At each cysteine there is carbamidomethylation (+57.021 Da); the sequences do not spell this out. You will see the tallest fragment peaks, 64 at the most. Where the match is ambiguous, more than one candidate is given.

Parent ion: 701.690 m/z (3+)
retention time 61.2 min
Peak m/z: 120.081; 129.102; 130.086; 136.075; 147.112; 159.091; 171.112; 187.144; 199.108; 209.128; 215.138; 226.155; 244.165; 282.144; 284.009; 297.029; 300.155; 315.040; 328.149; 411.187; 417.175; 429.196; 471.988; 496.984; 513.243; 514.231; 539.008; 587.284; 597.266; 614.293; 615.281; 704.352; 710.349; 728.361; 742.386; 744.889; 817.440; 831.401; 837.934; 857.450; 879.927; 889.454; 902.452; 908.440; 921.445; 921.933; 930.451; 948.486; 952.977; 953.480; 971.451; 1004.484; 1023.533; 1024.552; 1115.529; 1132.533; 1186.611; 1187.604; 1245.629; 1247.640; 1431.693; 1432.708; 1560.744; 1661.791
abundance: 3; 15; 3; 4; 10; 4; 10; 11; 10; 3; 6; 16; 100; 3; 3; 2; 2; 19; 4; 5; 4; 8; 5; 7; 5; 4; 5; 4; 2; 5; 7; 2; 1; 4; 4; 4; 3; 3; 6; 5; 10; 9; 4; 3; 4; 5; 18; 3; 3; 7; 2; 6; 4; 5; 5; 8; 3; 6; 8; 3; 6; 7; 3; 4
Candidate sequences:
1) TPTEWIQDFKTHFLDPK 0.99
PTMs: none | Chemical formula: C99H143N23O28 | Calculated monoisotopic mass: 2102.0473 Da | Matched intensity: 61% | Source protein: Acyl-coenzyme A thioesterase THEM4 (THEM4, Q5T1C6) | Residues: 82-98 | Protein's organism: Homo sapiens | Residues whose order the peaks leave open: T1-P2, F9-K10, T11-D15
Marked peaks: 244.165 (y2), 930.451 (b15++), 226.155 (y2-H2O), 129.102 (y1-H2O), 199.108 (b2), 171.112 (a2), 147.112 (y1), 429.196 (b4), 615.281 (b5), 837.934 (y13++), 513.243 (internal HFLD), 411.187 (b4-H2O), 921.933 (b15-NH3++), 857.450 (y7), 728.361 (b6), 902.452 (y14++), 921.445 (b15-H2O++), 159.091 (imm. W), 417.175 (internal TEW), 328.149 (internal PTE), 744.889 (y12++), 587.284 (a5), 514.231 (internal PTEW), 1247.640 (y10), 130.086 (y1-NH3), 282.144 (b3-H2O), 120.081 (imm. F), 952.977 (y15++), 300.155 (b3), 597.266 (b5-H2O), 971.451 (b8), 710.349 (b6-H2O)

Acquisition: Sample species: Homo sapiens. The sample was digested using trypsin. Precursor fragmentation: HCD.